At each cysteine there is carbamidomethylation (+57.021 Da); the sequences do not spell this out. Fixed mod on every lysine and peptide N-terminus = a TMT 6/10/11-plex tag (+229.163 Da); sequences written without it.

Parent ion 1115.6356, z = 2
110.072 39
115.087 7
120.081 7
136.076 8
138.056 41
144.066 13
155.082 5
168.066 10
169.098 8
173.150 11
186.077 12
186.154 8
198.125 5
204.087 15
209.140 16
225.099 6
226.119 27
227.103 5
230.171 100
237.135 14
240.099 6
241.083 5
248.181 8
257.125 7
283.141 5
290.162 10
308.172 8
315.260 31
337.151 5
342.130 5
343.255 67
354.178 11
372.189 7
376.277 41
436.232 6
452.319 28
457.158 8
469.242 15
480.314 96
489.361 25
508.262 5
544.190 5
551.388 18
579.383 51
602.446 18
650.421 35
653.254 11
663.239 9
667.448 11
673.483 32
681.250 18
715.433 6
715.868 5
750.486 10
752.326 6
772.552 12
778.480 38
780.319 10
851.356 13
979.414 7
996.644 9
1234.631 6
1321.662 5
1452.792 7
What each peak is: immonium H (110.072), QP-CO internal (198.125), HV-CO internal (209.140), SH internal (225.099), QP internal (226.119), PE internal (227.103), tag ion (230.171), HV internal (237.135), HVA internal (308.172), a1 (315.260), PEN[Deamidated] internal (342.130), b1 (343.255), y1 (376.277), HVAQ internal (436.232), a2 (452.319), PEN[Deamidated]D internal (457.158), b2 (480.314), y2 (489.361), PEN[Deamidated]DS internal (544.190), a3 (551.388), b3 (579.383), y3 (602.446), b4 (650.421), y4 (673.483), PEN[Deamidated]DSH internal (681.250), a5 (750.486), y5 (772.552), b5 (778.480), y7 (996.644), b9 (1234.631), b10 (1321.662), y11 (1452.792)
Plausible peptides: {"LHVAQPEN[Deamidated]DSHVALLK": 0.99}
Chemical formula: C94[13C]8H166N24[15N]2O29; Calculated mass: 2229.2523 Da; Intensity explained: 72%; Bonds covered: 12 of 15; Protein: GPI inositol-deacylase (Pgap1, Q3UUQ7); Position in protein: 551-566; Taxon: Mus musculus; Order taken from the database: P6-D9

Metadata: organism=Mus musculus. Sample details: strain: C57BL/6J; material: pancreatic islets.